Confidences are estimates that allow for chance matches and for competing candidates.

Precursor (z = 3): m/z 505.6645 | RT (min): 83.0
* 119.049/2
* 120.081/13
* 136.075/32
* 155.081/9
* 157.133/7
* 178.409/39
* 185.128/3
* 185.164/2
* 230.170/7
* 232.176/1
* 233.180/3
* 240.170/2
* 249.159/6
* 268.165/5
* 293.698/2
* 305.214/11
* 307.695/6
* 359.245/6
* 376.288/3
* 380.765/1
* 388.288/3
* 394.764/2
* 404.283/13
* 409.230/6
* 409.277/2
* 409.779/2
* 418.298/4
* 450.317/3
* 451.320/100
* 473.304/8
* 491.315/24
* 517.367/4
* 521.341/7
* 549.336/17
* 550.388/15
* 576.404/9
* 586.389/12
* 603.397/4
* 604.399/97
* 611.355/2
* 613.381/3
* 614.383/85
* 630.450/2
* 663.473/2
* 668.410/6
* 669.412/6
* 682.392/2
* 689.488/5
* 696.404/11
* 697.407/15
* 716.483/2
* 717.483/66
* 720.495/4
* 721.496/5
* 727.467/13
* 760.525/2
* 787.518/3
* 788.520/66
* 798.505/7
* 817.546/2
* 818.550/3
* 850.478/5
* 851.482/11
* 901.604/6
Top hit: [+304.2071]-VSLLALYK[+304.2071]
Match confidence: almost certain, 99%
PTMs: a TMTpro tag on the N-terminus and a TMTpro tag on K8 | Chemical formula: C60[13C]14H125N11[15N]4O17 | Monoisotopic mass: 1513.9729 Da | Backbone bonds with an ion: 7 of 7 | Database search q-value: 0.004 | Protein's organism: Homo sapiens | Neutral mass: 1513.972 Da | Specificity: one end was not made by the enzyme | Order not fixed by the main ion series: none
Peaks accounted for:
- 136.075: immonium Y
- 157.133: internal LA-CO
- 185.128: internal LA
- 305.214: intact tag
- 307.695: y2^2
- 376.288: a1
- 404.283: b1
- 451.320: y1
- 473.304: b2-H2O
- 491.315: b2
- 576.404: a3
- 586.389: b3-H2O
- 604.399: b3
- 614.383: y2
- 689.488: a4
- 717.483: b4
- 727.467: y3
- 760.525: a5
- 788.520: b5
- 798.505: y4
- 901.604: b6

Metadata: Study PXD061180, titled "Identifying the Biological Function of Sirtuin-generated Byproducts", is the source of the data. This sample is of Homo sapiens origin. The sample: strain: HCT116; material: cell lysate; extract: soluble fraction after 48-58 °C heat gradient; multiplexed treatments: water control, O-acetyl-ADP-ribose, ADP-ribose, nicotinamide, NAD, AMP (1 mM each). Proteins were proteolysed with trypsin. Instrument: Orbitrap Fusion Lumos; fragmentation: HCD.